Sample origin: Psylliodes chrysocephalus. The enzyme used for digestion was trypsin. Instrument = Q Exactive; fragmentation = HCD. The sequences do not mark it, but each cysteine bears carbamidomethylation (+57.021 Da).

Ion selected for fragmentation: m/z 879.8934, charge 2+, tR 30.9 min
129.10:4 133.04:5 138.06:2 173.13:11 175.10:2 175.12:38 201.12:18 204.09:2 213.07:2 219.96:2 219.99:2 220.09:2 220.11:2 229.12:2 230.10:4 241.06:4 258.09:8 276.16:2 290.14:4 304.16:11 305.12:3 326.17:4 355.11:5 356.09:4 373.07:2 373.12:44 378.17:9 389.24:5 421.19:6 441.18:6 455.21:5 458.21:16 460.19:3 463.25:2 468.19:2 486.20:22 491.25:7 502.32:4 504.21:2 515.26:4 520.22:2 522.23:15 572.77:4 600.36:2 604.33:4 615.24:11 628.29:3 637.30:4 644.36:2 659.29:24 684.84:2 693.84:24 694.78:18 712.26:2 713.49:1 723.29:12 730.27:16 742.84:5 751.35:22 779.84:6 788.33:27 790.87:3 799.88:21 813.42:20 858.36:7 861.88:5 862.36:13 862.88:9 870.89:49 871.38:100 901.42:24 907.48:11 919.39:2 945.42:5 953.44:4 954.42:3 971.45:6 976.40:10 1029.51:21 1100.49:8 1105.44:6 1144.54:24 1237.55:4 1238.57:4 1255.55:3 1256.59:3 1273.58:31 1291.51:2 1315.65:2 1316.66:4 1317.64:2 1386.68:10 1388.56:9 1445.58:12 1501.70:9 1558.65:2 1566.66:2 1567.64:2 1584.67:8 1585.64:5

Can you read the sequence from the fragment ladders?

Neutral mass 1757.772 Da (precursor m/z 879.8934, 2+).

y ions read from the C-terminal end; the starting point is water plus a proton (19.018):
y1 175.12: +156.10 = R
y2 290.14: +115.02 = D
y3 421.19: +131.05 = M
y4 522.23: +101.04 = T
y5 659.29: +137.06 = H
y6 788.33: +129.04 = E
y7 901.42: +113.09 = L/I
y8 1029.51: +128.09 = K
y9 1144.54: +115.03 = D
y10 1273.58: +129.04 = E
y11 1386.68: +113.10 = L/I
y12 1501.70: +115.02 = D
Going from the last y ion to the whole peptide (MH+): 257.08 = a mass that would fit C(+57.02) + P

b ladder, read from the N-terminal end, beginning with a proton (1.007):
b2 258.09: +257.08 = a mass that would fit C(+57.02) + P, or E + Q
b3 373.12: +115.03 = D
b4 486.20: +113.08 = L/I
b5 615.24: +129.04 = E
b6 730.27: +115.03 = D
b7 858.36: +128.09 = K
b8 971.45: +113.09 = L/I
b9 1100.49: +129.04 = E
b10 1237.55: +137.06 = H
b 1584.67: +347.12 = residues not identified by this step
Whole peptide (MH+, less water) minus the last b ion: 156.10 = R

Putting the steps together: [257.08]DLEDKLEHTMDR. This is not a full sequence. L stands for leucine or isoleucine, which have the same mass.

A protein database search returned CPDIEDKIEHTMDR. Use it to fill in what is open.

C[Carbamidomethyl]P weighs 257.083, for the gap of 257.08.
Whole peptide: calculated 1757.771 Da, measured 1757.772.

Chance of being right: 0.99
Assigned peaks: 175.12 (y_1), 290.14 (y_2), 421.19 (y_3), 522.23 (y_4), 659.29 (y_5), 788.33 (y_6), 901.42 (y_7), 1029.51 (y_8), 515.26 (y_8++), 1144.54 (y_9), 572.77 (y_9++), 1273.58 (y_10), 637.30 (y_10++), 1386.68 (y_11), 693.84 (y_11++), 1501.70 (y_12), 751.35 (y_12++), 799.88 (y_13++), 258.09 (b_2), 373.12 (b_3), 486.20 (b_4), 615.24 (b_5), 730.27 (b_6), 858.36 (b_7), 971.45 (b_8), 1100.49 (b_9), 1237.55 (b_10), 1584.67 (b_13), 628.29 (y_10-H2O++), 684.84 (y_11-H2O++), 742.84 (y_12-NH3++), 790.87 (y_13-H2O++), 355.11 (b_3-H2O), 468.19 (b_4-H2O), 712.26 (b_6-H2O), 953.44 (b_8-H2O), 954.42 (b_8-NH3), 1566.66 (b_13-H2O), 1567.64 (b_13-NH3), 133.04 (a_1), 230.10 (a_2), 458.21 (a_4), 870.89 (parent-H2O++), 871.38 (parent-NH3++), 201.12 (int. DI-CO), 229.12 (int. DI), 326.17 (int. PDI), 455.21 (int. PDIE)